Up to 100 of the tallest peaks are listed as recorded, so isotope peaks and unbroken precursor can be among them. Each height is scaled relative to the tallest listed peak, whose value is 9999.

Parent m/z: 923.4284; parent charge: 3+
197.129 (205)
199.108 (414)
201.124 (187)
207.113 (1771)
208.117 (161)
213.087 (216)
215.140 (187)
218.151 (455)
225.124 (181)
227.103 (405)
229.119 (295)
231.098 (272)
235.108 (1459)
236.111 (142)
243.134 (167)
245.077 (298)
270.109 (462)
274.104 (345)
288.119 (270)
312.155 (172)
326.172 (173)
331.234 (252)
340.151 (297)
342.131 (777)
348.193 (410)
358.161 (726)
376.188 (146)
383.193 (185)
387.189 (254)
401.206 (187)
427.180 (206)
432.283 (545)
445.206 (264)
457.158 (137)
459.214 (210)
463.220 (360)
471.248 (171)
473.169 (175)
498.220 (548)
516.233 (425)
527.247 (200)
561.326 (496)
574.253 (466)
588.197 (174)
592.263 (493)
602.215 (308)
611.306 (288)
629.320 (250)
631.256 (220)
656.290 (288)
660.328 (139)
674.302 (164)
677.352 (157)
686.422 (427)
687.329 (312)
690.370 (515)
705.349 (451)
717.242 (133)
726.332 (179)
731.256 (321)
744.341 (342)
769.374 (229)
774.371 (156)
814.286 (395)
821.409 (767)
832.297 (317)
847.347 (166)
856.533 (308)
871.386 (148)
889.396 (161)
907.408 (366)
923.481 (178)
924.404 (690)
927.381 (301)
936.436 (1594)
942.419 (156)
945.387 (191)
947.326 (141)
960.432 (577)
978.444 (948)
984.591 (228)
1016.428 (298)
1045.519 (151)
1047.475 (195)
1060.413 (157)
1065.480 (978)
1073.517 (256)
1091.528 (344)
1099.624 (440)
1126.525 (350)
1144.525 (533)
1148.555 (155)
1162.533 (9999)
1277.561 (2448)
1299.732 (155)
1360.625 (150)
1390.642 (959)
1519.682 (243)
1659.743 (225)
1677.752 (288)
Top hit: SFLDELSDALGTELDPEDMEETLAK
How sure: 0.99
Runners-up: nothing close
Cleavages seen: 21 of 24; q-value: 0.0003; Protein match: Succinyl-diaminopimelate desuccinylase (dapE4, A0ABY3ZEZ4); Position in protein: 254-278; Order taken from the database: S1-F2, S7-D8, A24-K25
Peak assignments:
197.129	int(TL-H2O)
199.108	int(PE-CO)
201.124	y2-NH3
207.113	a2
208.117	a2 isotope
213.087	int(DP)
215.140	int(TL)
218.151	y2
225.124	int(EL-H2O)
227.103	int(PE)
229.119	int(LD)
231.098	int(TE)
235.108	b2
236.111	b2 isotope
243.134	int(EL)
245.077	int(DE)
270.109	int(GTE-H2O)
274.104	int(SDA)
288.119	int(GTE)
326.172	int(LDP)
331.234	y3
340.151	int(LDE-H2O)
342.131	int(DPE)
348.193	b3
358.161	int(LDE)
376.188	int(FLD)
387.189	int(LSDA)
401.206	int(LGTE)
432.283	y4
445.206	b4-H2O
457.158	int(DPED)
463.220	b4
471.248	int(LDEL)
473.169	int(PEDM)
561.326	y5
574.253	b5-H2O
592.263	b5
602.215	int(PEDME)
677.352	a6
690.370	y6
705.349	b6
731.256	int(PEDMEE)
774.371	b7-H2O
821.409	y7
889.396	b8-H2O
907.408	b8
936.436	y8
960.432	b9-H2O
978.444	b9
1047.475	y9-H2O
1065.480	y9
1073.517	b10-H2O
1091.528	b10
1144.525	y10-H2O
1148.555	b11
1162.533	y10
1277.561	y11
1360.625	b13-H2O
1390.642	y12
1519.682	y13
1659.743	y15-H2O
1677.752	y15

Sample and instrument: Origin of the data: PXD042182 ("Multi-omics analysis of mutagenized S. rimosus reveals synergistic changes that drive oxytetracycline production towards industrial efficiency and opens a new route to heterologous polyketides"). Sample origin: Streptomyces rimosus subsp. rimosus. Conditions of this sample: material: cells. The protein sample was treated with trypsin for digestion. Analysis was carried out on Q Exactive HF. These are deconvoluted peaks, so an ion of higher charge, the precursor included, can appear at its 1+ m/z.